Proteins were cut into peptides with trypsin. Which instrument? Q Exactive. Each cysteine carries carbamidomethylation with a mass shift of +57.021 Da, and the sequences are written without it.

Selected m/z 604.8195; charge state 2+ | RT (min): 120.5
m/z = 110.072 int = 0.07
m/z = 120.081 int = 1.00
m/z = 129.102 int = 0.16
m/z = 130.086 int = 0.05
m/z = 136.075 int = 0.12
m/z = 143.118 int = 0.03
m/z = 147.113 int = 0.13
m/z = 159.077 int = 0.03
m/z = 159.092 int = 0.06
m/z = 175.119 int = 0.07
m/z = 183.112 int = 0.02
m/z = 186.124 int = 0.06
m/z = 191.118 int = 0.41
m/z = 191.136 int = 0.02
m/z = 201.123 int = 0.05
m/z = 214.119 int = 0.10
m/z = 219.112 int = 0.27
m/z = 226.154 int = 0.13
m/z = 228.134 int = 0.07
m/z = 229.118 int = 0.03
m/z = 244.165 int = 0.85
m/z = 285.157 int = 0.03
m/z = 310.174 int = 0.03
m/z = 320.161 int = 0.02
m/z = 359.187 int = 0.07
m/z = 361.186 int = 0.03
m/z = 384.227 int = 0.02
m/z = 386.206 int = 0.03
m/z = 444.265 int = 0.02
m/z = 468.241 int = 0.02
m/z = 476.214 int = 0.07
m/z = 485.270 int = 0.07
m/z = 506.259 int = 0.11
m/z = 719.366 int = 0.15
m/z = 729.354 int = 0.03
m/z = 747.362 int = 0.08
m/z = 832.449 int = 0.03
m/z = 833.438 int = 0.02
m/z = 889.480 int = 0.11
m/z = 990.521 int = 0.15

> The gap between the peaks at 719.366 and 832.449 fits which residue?
A gap of 113.083 fits leucine or isoleucine (L/I), residue mass 113.084.

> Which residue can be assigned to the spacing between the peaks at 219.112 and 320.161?
The match is threonine (T): gap 101.049, residue mass 101.048.

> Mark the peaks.
147.113 [y1] | 244.165 [y2] | 359.187 [y3] | 506.259 [y4] | 719.366 [y6] | 832.449 [y7] | 889.480 [y8] | 990.521 [y9] | 219.112 [b2] | 320.161 [b3] | 129.102 [y1-H2O] | 130.086 [y1-NH3] | 226.154 [y2-H2O] | 191.118 [a2] | 159.077 [TG internal] | 186.124 [NV-CO internal] | 214.119 [NV internal] | 228.134 [IN internal] | 285.157 [GIN internal] | 361.186 [NVF internal] | 386.206 [TGIN internal] | 476.214 [NVFD internal] | 120.081 [immonium F]

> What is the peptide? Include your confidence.
FATGINVFDPK
Probability correct: 0.99
Could also be: nothing close

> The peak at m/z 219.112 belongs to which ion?
At m/z 219.112: b2, corresponding to the first 2 residues (FA), charge 1+.